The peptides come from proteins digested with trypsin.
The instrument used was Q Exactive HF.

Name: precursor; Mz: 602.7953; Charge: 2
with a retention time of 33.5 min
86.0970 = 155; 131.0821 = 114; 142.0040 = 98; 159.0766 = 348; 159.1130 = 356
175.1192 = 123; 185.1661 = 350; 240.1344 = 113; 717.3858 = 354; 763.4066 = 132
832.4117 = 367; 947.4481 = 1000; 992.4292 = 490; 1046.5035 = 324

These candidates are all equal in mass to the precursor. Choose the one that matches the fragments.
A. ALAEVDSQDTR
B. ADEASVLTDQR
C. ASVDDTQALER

Selected: C, ASVDDTQALER.

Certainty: very strong, 99%
Labelled peaks: {"y8": 947.4481, "y7": 832.4117, "y6": 717.3858, "b2": 159.0766, "y9": 1046.5035, "L/I immonium": 86.0970, "y1": 175.1192, "a2": 131.0821, "b3-H2O": 240.1344}